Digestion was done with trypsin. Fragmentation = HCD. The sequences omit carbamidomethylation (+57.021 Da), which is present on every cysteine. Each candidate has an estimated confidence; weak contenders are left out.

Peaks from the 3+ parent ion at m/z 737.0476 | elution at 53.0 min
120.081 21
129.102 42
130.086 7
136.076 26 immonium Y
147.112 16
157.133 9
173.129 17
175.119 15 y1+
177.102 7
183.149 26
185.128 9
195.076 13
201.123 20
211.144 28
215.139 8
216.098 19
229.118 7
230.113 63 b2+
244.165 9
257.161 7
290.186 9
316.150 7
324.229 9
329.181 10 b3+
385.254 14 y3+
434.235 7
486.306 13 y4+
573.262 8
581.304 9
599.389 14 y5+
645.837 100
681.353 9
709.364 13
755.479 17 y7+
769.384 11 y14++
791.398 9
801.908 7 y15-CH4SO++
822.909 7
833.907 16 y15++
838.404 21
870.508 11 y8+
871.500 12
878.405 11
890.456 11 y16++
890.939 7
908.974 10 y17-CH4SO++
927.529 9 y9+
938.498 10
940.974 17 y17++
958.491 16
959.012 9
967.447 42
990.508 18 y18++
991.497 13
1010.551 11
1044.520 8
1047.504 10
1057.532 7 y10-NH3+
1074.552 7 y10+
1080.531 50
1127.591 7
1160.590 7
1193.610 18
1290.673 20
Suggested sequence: TQVTIEYDGKM[Oxidation]GDGVITPLR (prob. 99%)
Molecular formula: C95H157N25O33S | Monoisotopic mass: 2208.1096 Da | Precursor mass error: +5.1 ppm | Bonds covered: 13 of 19 | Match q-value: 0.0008 | Order taken from the database: T1-Q2, Y7-K10, G14-V15, P18-L19